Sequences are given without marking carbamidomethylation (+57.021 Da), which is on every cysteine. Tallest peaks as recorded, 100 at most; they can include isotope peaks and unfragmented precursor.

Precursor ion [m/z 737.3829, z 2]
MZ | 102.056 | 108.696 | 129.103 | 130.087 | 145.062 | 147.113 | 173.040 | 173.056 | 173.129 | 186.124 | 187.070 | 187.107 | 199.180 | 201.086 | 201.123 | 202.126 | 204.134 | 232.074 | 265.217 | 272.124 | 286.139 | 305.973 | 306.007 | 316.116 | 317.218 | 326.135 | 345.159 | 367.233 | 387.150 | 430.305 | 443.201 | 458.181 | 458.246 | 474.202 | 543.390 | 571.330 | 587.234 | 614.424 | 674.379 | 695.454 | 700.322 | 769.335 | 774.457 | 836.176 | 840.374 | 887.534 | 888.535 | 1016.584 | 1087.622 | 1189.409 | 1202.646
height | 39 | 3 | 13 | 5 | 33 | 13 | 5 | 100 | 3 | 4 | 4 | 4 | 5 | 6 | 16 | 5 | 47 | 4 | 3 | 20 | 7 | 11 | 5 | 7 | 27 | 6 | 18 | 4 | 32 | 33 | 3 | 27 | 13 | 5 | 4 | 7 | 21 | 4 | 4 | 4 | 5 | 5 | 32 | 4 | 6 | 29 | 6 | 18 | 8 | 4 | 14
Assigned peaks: y1 at 147.11; y2 at 204.13; y3 at 317.22; y4 at 430.31; y5 at 543.39; y6 at 614.42; y7 at 774.46; y8 at 887.53; y9 at 1016.58; y10 at 1087.62; y11 at 1202.65; b1 at 173.06; b2 at 272.12; b3 at 387.15; b5 at 587.23; b6 at 700.32; y1-H2O at 129.10; y1-NH3 at 130.09; y2-H2O at 186.12; y2-NH3 at 187.11; a1 at 145.06; internal DA at 187.07; internal AE at 201.09; internal CA at 232.07; internal VDA at 286.14; internal DAE at 316.12; internal LCA at 345.16; internal LCAI at 458.25; internal AELC at 474.20; E immonium at 102.06; y8 isotope at 888.54
Best match: [Carbamyl]-EVDAELCAILLGK
P(correct): 90%
Could also be: none
Mods: carbamylation on the N-terminus
Elemental formula: C63H108N16O22S
Monoisotopic mass: 1472.7545 Da
Matched intensity: 81%
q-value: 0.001
Species: Clostridioides difficile
Observed mass: 1472.751 Da
Stretches of unproven order: none

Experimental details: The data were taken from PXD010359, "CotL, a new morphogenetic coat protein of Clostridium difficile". The sample originates from Clostridioides difficile 630. Recorded for this sample: strain: 630; material: spores; extract: total spore proteins, urea 8 M. Digested with trypsin. Fragmentation was carried out by HCD, with Q Exactive HF as the instrument.